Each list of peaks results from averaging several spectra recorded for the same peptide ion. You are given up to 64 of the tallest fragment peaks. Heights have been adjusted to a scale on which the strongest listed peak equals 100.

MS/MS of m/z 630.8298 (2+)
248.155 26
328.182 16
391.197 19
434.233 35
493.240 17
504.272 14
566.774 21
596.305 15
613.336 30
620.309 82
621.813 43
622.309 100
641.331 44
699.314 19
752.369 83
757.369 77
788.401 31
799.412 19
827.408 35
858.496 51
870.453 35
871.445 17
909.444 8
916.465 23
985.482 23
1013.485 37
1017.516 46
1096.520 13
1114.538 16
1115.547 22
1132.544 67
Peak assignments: y2 +TK (248.16); y3 +W (434.23); y4 +W (620.31); y5 +H (757.37); y6 +L (870.45); y7 +F (1017.52); y8 +D (1132.54); y8²⁺ (566.77); b3 +KDF (391.20); b4 +L (504.27); b5 +H (641.33); b6 +W (827.41); b7 +W (1013.49); b8 +T (1114.54); b8-H2O (1096.52); a5 (613.34); a6 (799.41); a7 (985.48); precursor-H2O²⁺ (621.81); precursor-NH3²⁺ (622.31); y6 M+1 (871.45); b8 M+1 (1115.55)
Leading candidate: KDFLHWWTK
Conf.: confident, 99%
Not ruled out: -
Chemical formula: C63H85N15O13 | Calculated monoisotopic mass: 1259.6451 Da | Bonds covered: 8 of 8 | Order taken from the database: none

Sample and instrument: Biological source: Zea mays. Fragmented by CID.